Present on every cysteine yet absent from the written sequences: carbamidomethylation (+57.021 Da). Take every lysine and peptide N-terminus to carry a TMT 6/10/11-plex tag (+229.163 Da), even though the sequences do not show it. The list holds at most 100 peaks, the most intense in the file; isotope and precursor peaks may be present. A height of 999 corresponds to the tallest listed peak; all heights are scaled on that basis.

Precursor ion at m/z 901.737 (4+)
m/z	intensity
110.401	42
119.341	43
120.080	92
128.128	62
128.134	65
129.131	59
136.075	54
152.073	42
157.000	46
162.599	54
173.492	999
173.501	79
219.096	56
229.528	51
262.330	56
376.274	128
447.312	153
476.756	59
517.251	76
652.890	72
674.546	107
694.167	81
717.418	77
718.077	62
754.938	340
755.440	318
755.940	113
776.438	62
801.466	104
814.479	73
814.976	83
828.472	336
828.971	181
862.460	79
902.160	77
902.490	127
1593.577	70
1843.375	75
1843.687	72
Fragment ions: 376.274 y1 +K, 447.312 y2 +A, 652.890 b8²⁺, 754.938 b10²⁺ +FG, 828.472 b11²⁺ +F, 801.466 y6-CH4SO, 717.418 b9-H2O²⁺, 120.080 Imm-F, 128.128 reporter ion, 128.134 reporter ion, 129.131 reporter ion, 755.440 b10²⁺ M+1, 755.940 b10²⁺ M+2, 828.971 b11²⁺ M+1
Proposed sequence: KLDSLTTSFGFPVGAATLMDEVGM(ox)DVAK
Match confidence: toss-up, 40%
Also possible: KLDSLTTSFGFPVGAATLM(ox)DEVGMDVAK, long shot, 20%
The fragments leave the site open.

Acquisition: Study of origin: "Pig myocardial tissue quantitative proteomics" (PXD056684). Organism of origin: Sus scrofa domesticus. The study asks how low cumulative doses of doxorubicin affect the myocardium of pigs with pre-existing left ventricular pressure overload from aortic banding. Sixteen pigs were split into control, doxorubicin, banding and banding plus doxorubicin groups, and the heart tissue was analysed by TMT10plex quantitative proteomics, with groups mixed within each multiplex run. Experimental condition: strain: Large White; material: myocardial tissue. Digested with trypsin. Spectra from Orbitrap Fusion, fragmentation method HCD.